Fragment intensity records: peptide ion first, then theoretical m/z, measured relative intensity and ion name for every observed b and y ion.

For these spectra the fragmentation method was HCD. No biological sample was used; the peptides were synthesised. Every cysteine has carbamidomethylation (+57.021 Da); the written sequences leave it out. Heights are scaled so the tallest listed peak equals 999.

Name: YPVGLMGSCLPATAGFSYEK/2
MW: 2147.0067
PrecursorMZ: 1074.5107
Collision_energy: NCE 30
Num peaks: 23
147.113 155 y1
261.123 577 b2
276.155 172 y2
360.192 133 b3
417.213 304 b4
439.219 185 y3
526.251 396 y4
530.297 251 b5
661.338 165 b6
673.319 173 y5
730.341 462 y6
801.378 316 y7
805.391 62 b8
902.425 226 y8
965.422 113 b9
973.463 44 y9
1070.515 999 y10
1078.506 190 b10
1183.599 201 y11
1343.630 118 y12
1430.662 108 y13
1487.683 195 y14
1618.724 38 y15

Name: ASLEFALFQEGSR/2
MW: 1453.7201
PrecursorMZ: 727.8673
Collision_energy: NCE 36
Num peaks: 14
159.076 95 b2
175.119 244 y1
262.151 40 y2
272.160 72 b3
319.172 358 y3
401.203 72 b4
448.215 139 y4
548.271 46 b5
576.274 233 y5
723.342 799 y6
836.426 780 y7
907.463 999 y8
1054.532 855 y9
1183.574 385 y10

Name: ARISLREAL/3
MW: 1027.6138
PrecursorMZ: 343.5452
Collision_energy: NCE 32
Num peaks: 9
132.102 346 y1
228.146 190 b2
341.230 143 b3
349.227 999 b6^2
413.748 931 b7^2
428.262 143 b4
449.267 88 b8^2
488.283 201 y4
541.346 134 b5

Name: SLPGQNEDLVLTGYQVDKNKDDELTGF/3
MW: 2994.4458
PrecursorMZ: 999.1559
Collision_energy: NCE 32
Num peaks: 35
166.086 965 y1
201.123 620 b2
223.108 914 y2
324.155 999 y3
437.239 225 y4
566.282 38 y5
583.788 177 y10^2
681.309 38 y6
690.836 122 y12^2
726.342 315 b7
754.865 55 y13^2
836.397 560 y14^2
864.907 176 y15^2
915.431 366 y16^2
924.431 204 y8
954.453 50 b9
971.973 464 y17^2
1021.507 358 y18^2
1038.474 361 y9
1078.050 253 y19^2
1135.563 238 y20^2
1166.569 341 y10
1200.084 225 y21^2
1215.593 153 b22^2
1257.106 265 y22^2
1281.596 500 y11
1349.646 323 y24^2
1380.664 350 y12
1398.172 335 y25^2
1415.691 108 b26^2
1508.723 191 y13
1728.807 164 y15
1829.855 141 y16
1829.892 141 b17
1942.939 113 y17

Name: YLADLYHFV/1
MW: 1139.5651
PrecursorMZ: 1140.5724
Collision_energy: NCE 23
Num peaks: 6
402.214 399 y3
565.277 192 y4
678.361 127 y5
864.425 131 y7
876.425 800 b7
1023.493 999 b8